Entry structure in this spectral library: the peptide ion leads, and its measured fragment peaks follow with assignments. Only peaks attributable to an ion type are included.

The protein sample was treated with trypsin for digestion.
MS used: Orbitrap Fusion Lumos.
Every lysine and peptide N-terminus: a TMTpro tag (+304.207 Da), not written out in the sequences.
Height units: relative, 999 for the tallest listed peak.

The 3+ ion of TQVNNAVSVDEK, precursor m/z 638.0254
159.113 153 int VS-CO
187.107 92 int VS
201.098 44 int NN-CO
214.118 69 int VN
229.093 206 int NN
300.130 59 int NNA
302.134 42 int SVD
305.214 104 intact tag
406.262 173 b(1)+
451.320 526 y(1)+
506.326 35 a(2)+
516.311 66 b(2)-H2O+
534.321 972 b(2)+
562.353 117 y(2)-H2O+
580.362 471 y(2)+
605.395 104 a(3)+
633.389 771 b(3)+
677.380 55 y(3)-H2O+
695.389 999 y(3)+
747.432 517 b(4)+
794.457 212 y(4)+
833.481 32 a(5)+
844.451 48 b(5)-NH3+
861.475 301 b(5)+
863.480 69 y(5)-H2O+
881.489 800 y(5)+
904.515 57 a(6)+
915.482 51 b(6)-NH3+
932.511 396 b(6)+
980.558 162 y(6)+
1003.589 22 a(7)+
1031.580 80 b(7)+
1100.601 90 b(8)-H2O+
1118.611 29 b(8)+
Chance of being right: 99%

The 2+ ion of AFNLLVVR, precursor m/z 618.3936
175.118 671 y(1)+
257.160 196 y(2)-NH3+
274.187 89 y(2)+
305.214 156 intact tag
348.257 99 a(1)+
356.229 63 y(3)-NH3+
373.255 107 y(3)+
375.202 81 int FNL
376.251 255 b(1)+
440.286 67 int NLLV
486.336 116 y(4)+
488.285 52 int FNLL
523.319 119 b(2)+
599.424 100 y(5)+
637.362 856 b(3)+
696.439 68 y(6)-NH3+
713.463 103 y(6)+
722.452 127 a(4)+
750.446 999 b(4)+
835.534 45 a(5)+
860.533 277 y(7)+
863.530 621 b(5)+
962.598 258 b(6)+
Chance of being right: 99%

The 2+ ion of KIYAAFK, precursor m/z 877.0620
305.214 216 intact tag
451.320 487 y(1)+
542.852 58 b(4)++
578.376 197 b(5)++
598.388 406 y(2)+
669.425 466 y(3)+
709.523 193 a(1)+
737.516 999 b(1)+
740.462 378 y(4)+
822.605 98 a(2)+
850.602 566 b(2)+
868.061 118 parent-H2O++
903.526 443 y(5)+
985.666 170 a(3)+
1013.661 499 b(3)+
1016.611 392 y(6)+
1056.704 81 a(4)+
1084.703 601 b(4)+
1155.734 495 b(5)+
1274.807 111 a(6)+
1302.809 458 b(6)+
Chance of being right: 99%

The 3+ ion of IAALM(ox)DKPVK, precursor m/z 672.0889
305.213 183 intact tag
390.303 155 a(1)+
418.298 285 b(1)+
451.319 243 y(1)+
489.334 125 b(2)+
540.374 348 y(4)++
550.388 38 y(2)+
560.371 186 b(3)+
597.889 52 y(5)++
647.439 448 y(3)+
650.756 999 parent-CH4SO+++
684.414 102 b(7)++
756.491 27 b(5)-CH4SO+
763.466 36 y(8)++
766.985 116 y(9)-CH4SO++
782.475 25 b(9)++
798.984 77 y(9)++
871.518 187 b(6)-CH4SO+
935.518 87 b(6)+
1079.737 41 y(4)+
1194.766 29 y(5)+
1277.805 26 y(6)-CH4SO+
Chance of being right: 99%

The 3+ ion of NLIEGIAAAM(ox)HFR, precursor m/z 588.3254
110.071 108 imm(H)
175.118 59 y(1)+
230.125 17 y(3)++
242.150 29 int GIA
243.134 15 int IE
305.214 72 intact tag
322.186 65 y(2)+
339.163 39 y(5)++
342.682 40 y(6)-CH4SO++
374.682 43 y(6)++
410.200 33 y(7)++
419.258 400 b(1)+
442.217 29 y(3)-NH3+
459.245 97 y(3)+
504.346 155 a(2)+
532.341 999 b(2)+
542.282 76 y(4)-CH4SO+
606.279 45 y(4)+
613.318 135 y(5)-CH4SO+
617.430 58 a(3)+
645.425 352 b(3)+
677.317 87 y(5)+
684.356 235 y(6)-CH4SO+
748.353 134 y(6)+
755.393 378 y(7)-CH4SO+
774.467 137 b(4)+
819.390 198 y(7)+
831.489 556 b(5)+
868.478 45 y(8)-CH4SO+
925.496 173 y(9)-CH4SO+
932.476 18 y(8)+
944.573 29 b(6)+
989.505 39 y(9)+
1054.540 136 y(10)-CH4SO+
1118.540 36 y(10)+
1119.539 47 y(10)+ M+1
Chance of being right: 99%